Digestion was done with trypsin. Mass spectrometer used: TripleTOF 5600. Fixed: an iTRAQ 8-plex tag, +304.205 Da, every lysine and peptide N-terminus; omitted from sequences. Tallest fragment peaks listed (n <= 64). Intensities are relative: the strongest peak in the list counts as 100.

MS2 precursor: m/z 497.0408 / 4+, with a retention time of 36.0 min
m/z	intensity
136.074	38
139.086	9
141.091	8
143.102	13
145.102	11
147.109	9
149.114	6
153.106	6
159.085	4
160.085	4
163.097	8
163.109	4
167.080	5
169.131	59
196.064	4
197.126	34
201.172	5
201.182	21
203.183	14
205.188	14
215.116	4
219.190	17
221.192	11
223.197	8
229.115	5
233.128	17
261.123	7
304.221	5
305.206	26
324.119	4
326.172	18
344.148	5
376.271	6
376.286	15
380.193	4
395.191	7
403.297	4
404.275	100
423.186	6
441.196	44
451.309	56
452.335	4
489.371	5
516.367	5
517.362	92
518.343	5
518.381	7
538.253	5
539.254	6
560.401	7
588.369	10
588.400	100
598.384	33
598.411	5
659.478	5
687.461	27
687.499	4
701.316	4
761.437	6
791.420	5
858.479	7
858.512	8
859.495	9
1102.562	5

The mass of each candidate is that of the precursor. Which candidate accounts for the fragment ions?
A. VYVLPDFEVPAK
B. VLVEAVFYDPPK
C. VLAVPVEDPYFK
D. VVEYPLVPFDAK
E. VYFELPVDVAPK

C

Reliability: 99%
Explained peaks:
* 451.31 = y1
* 598.38 = y2
* 761.44 = y3
* 858.51 = y4
* 1102.56 = y6
* 404.28 = b1
* 517.36 = b2
* 588.40 = b3
* 687.46 = b4
* 376.29 = a1
* 489.37 = a2
* 560.40 = a3
* 169.13 = VP-CO internal
* 197.13 = VP internal
* 229.12 = VE internal
* 233.13 = PY-CO internal
* 261.12 = PY internal
* 326.17 = PVE internal
* 441.20 = PVED internal
* 136.07 = Imm-Y